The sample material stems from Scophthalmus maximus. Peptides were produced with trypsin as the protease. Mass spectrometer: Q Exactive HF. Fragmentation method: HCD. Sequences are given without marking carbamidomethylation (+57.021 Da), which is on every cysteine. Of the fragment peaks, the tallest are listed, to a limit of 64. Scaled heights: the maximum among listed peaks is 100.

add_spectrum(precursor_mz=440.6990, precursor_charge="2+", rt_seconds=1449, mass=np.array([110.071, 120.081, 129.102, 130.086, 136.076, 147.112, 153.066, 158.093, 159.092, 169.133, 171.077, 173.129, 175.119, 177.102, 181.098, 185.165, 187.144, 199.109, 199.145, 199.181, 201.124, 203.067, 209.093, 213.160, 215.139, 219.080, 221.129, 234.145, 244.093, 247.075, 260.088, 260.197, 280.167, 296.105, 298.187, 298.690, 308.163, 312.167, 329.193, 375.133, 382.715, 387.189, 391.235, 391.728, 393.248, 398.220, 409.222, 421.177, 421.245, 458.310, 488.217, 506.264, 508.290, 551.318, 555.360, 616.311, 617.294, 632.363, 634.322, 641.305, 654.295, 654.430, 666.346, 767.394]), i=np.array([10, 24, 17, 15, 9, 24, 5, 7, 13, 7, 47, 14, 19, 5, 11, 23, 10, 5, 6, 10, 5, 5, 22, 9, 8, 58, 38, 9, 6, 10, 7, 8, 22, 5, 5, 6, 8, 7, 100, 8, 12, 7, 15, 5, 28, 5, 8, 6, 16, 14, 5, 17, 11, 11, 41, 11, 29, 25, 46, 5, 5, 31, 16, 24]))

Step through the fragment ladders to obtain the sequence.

The 2+ precursor ion, m/z 440.6990, has neutral mass 879.383 Da.

We read the y series from the C-terminus, starting from water plus a proton (19.018):
y1 147.112: +128.094 = K
y2 260.197: +113.085 = L/I
y3 391.235: +131.038 = M
y4 506.264: +115.029 = D
y5 634.322: +128.058 = Q
The gap from the last y ion to the whole peptide (MH+) is 246.07, which corresponds to possibly D + M

Reading the b ions from the N-terminus, with a proton (1.007) as the start:
b2 247.075: +246.068 = possibly D + M
b3 375.133: +128.058 = Q

So far the sequence reads <246.068>QDMLK, with masses in place of the unread parts. Read L as L or I.

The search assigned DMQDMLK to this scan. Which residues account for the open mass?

DM accounts for the 246.068 gap (calc. 246.067).
Peptide mass: 879.383 Da (calculated).

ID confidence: firm
Annotation: 129.10 is y1-H2O; 130.09 is y1-NH3; 147.11 is y1; 219.08 is a2; 247.08 is b2; 260.20 is y2; 375.13 is b3; 391.24 is y3; 488.22 is int QDML; 506.26 is y4; 616.31 is y5-H2O; 617.29 is y5-NH3; 634.32 is y5